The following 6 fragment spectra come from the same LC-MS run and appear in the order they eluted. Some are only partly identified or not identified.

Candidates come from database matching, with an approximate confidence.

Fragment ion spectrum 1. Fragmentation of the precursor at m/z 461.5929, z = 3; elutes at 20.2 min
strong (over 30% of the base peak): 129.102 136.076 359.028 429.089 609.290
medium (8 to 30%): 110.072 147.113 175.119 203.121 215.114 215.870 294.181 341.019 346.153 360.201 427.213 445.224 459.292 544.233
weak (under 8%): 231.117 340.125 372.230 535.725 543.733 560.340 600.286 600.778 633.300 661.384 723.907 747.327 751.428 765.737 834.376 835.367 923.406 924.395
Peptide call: IEHQTITTPSKK (90%)
Formula: C60H103N17O20 | Theoretical neutral mass: 1381.7565 Da | Taxon: Mus musculus
Peak labels: 129.102 [y1-H2O] | 110.072 [immonium H] | 147.113 [y1] | 459.292 [y4] | 661.384 [y6] | 560.340 [y5]

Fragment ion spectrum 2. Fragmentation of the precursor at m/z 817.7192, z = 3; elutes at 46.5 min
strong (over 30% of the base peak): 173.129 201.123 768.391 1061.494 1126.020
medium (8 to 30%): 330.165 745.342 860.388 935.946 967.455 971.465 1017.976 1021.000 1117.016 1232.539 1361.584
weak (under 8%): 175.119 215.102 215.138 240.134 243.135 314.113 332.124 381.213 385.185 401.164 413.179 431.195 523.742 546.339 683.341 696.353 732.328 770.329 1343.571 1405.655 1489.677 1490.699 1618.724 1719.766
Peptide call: none found

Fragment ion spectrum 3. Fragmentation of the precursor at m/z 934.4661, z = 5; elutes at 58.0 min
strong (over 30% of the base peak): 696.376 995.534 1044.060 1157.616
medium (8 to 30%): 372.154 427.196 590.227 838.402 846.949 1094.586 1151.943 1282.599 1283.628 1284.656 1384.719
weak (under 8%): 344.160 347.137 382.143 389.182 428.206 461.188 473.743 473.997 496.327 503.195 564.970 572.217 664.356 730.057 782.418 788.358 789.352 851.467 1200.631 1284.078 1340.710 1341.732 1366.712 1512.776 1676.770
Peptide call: unidentified

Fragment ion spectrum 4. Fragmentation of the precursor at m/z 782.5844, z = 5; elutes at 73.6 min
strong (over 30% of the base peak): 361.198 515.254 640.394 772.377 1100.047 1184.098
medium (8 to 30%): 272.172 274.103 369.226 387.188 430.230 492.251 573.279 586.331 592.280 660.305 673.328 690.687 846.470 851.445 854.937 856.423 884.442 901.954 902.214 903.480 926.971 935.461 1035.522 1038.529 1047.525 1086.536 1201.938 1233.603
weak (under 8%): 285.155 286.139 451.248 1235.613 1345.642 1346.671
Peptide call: no confident match

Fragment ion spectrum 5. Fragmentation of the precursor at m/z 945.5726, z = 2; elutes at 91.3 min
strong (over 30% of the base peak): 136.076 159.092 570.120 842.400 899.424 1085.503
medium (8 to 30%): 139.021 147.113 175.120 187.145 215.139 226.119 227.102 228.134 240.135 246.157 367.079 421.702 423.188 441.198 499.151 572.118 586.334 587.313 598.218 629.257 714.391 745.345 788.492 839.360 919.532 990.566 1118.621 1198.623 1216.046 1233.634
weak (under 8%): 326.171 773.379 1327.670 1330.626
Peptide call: no peptide assigned

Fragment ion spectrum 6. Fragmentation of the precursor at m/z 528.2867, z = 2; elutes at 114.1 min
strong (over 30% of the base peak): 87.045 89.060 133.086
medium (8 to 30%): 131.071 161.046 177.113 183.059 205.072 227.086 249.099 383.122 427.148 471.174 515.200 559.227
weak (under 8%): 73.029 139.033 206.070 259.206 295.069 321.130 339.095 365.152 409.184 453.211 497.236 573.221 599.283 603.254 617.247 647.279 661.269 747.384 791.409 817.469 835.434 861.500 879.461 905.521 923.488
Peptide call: no reliable match

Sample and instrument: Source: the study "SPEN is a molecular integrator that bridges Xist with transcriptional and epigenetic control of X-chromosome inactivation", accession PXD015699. The sample was sourced from Mus musculus. The study asks how the Xist-binding protein SPEN mediates gene silencing during X-chromosome loss of activity in mouse embryos and embryonic stem cells. Proteomics after GFP-trap pull-down from nuclear extracts was used to identify protein partners of SPEN's SPOC domain. Sample conditions: material: nuclear extract; extract: GFP-trap immunoprecipitate. The proteins had been digested by trypsin. Instrument: Q Exactive HF-X, HCD.